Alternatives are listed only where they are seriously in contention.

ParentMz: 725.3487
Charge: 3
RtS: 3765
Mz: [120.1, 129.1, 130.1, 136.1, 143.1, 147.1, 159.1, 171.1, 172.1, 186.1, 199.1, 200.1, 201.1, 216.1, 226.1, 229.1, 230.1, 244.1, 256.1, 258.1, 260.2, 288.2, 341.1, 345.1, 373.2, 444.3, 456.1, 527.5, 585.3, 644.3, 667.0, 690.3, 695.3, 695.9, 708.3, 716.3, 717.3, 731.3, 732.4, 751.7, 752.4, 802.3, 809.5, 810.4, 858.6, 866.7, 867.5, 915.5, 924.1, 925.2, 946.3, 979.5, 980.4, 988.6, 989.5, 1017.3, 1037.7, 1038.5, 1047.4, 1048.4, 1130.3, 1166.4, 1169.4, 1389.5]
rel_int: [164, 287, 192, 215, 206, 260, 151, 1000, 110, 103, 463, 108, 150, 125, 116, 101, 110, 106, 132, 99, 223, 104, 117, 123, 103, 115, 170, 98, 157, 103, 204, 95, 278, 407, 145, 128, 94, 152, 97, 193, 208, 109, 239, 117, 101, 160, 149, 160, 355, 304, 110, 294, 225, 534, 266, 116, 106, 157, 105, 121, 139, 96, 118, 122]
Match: VVENDDLGYDEH[+57.0215]SAEALIK
P(correct): 75%
Could also be: VVENDDLGYD[+57.0215]EHSAEALIK, 5%; VVENDDLGYDE[+57.0215]HSAEALIK, 5%
Observed mass: 2173.024 Da
Identified fragments (first sequence): 129.1 = y1-H2O, 136.1 = imm(Y), 147.1 = y1, 171.1 = a2, 199.1 = b2, 260.2 = y2, 373.2 = y3, 444.3 = y4, 585.3 = y10++, 644.3 = y6, 667.0 = y11++, 695.3 = y12++, 731.3 = y7, 809.5 = y14++, 924.1 = y16++, 988.6 = y17++, 1169.4 = y10, 1389.5 = y12

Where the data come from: The sample derives from Exaiptasia diaphana. Sample conditions: material: host tissue fraction (symbionts removed). For digestion, trypsin was used. Recorded with HCD fragmentation (instrument: Orbitrap Fusion Lumos). Fragment masses are of low resolution, good to about 0.5 m/z.